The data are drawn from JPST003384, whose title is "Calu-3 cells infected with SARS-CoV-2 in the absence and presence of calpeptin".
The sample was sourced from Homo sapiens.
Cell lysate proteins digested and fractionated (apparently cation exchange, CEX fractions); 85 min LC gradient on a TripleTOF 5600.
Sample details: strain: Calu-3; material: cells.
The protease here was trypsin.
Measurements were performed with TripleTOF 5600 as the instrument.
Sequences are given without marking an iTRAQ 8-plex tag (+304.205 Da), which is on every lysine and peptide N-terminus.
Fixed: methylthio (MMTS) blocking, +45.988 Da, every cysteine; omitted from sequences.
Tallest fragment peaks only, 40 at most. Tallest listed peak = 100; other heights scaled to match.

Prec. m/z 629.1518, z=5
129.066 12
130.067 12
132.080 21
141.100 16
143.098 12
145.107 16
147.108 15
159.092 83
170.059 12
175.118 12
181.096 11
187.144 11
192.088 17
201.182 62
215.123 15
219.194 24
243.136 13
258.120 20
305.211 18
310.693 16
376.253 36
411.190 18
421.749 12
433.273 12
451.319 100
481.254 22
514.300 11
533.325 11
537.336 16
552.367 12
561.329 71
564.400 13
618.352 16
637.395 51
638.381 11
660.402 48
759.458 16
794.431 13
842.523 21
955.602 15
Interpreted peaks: y1 +K (451.319); y2 +W (637.395); y6 2+ (533.325); b1 +A (376.253); b2 +G (433.273); b3 +Q (561.329); b4 +V (660.402); b5 +V (759.458); y2-NH3 2+ (310.693); b7-H2O (955.602); int. AG (129.066); int. PPTD (411.190); imm. W (159.092); whole tag (305.211)
Best hit: AGQVVTIWAAGAGATHSPPTDLVWK
Probability correct: 90%
Modifications: only the fixed ones
Molecular formula: C130[13C]14H225N37[15N]2O39
Intensity explained: 54%
Bonds covered: 8 of 24
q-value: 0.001
Observed mass: 3140.723 Da
Residues whose order the peaks leave open: T6-P19, T20-V23